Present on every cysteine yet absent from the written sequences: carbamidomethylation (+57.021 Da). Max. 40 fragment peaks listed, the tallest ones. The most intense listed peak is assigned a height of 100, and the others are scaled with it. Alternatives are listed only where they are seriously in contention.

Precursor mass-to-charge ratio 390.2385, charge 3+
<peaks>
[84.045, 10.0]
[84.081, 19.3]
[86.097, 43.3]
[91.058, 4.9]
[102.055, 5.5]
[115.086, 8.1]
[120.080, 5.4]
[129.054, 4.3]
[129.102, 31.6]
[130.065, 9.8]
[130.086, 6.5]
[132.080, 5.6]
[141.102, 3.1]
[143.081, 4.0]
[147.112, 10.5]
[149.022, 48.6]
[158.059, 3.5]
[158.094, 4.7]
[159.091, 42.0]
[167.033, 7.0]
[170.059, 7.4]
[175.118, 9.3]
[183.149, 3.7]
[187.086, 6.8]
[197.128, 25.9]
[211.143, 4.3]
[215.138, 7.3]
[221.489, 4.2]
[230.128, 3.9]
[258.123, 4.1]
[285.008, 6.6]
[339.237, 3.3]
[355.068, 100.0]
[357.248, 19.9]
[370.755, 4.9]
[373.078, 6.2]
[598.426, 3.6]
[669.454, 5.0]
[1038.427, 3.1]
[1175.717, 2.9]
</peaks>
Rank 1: ELWAALKPLK (prob. 99%)
Theoretical neutral mass: 1167.7016 Da
Protein match: Radical SAM (Modular protein) (NITMOv2_0404, A0A0K2G7C9)
Protein positions: 277-286
Precursor neutral mass: 1167.694 Da
Residues whose order the peaks leave open: E1-W3, L6-K7, P8-L9
Peak labels: [(86.097, "immonium L/I"), (159.091, "immonium W"), (129.102, "y1-H2O"), (357.248, "y3"), (84.081, "immonium K-NH3"), (147.112, "y1"), (84.045, "immonium E-H2O"), (215.138, "a2"), (130.086, "y1-NH3"), (102.055, "a1"), (669.454, "y6"), (370.755, "y7^2"), (598.426, "y5"), (339.237, "y3-H2O")]

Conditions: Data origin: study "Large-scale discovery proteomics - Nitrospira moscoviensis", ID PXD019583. The sample was prepared from Nitrospira moscoviensis. The sample was digested using trypsin. Source instrument: Q Exactive.